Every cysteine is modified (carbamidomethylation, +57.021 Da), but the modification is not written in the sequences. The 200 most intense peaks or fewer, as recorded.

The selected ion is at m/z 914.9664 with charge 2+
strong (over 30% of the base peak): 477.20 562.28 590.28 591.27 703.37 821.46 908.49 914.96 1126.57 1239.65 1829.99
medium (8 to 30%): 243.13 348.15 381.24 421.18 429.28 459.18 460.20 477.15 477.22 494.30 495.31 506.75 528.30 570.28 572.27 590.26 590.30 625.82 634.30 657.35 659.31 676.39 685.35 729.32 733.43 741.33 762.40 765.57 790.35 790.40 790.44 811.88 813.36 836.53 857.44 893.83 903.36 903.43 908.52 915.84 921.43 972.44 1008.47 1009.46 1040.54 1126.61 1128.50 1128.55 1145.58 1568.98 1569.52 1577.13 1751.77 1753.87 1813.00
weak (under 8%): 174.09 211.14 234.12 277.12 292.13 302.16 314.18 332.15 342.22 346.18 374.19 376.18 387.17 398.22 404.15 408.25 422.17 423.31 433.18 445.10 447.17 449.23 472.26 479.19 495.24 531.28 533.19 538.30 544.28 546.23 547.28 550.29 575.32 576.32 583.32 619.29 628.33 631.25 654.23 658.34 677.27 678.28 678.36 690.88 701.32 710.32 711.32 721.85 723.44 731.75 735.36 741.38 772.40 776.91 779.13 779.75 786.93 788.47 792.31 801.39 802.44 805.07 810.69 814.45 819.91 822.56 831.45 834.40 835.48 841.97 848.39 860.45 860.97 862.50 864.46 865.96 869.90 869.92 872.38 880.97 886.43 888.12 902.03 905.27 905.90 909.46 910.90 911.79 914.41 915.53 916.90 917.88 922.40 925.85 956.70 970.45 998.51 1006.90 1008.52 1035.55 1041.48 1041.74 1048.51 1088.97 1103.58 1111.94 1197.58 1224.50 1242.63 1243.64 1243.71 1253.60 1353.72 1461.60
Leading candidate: EFAEIISMSPMVIFSK 99%
Mods: none; Formula: C84H133N17O24S2; Calculated monoisotopic mass: 1827.9151 Da; Error: +1.7 ppm; Bonds covered: 9 of 15; Observed mass: 1827.918 Da
Ions assigned:
494.30: y4
821.46: y7 +PMV
908.49: y8 +S
1126.57: y10 +SM
1239.65: y11 +I
741.38: y13²⁺ +EI
776.91: y14²⁺ +A
277.12: b2 +EF
348.15: b3 +A
477.20: b4 +E
590.28: b5 +I
703.37: b6 +I
790.40: b7 +S
921.43: b8 +M
1008.47: b9 +S
459.18: b4-H2O
572.27: b5-H2O
685.35: b6-H2O
903.43: b8-H2O
762.40: a7
914.96: parent²⁺
447.17: internal-MSPM

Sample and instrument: The digest was prepared with trypsin. Fragmentation was carried out by CID, with autoflex as the instrument.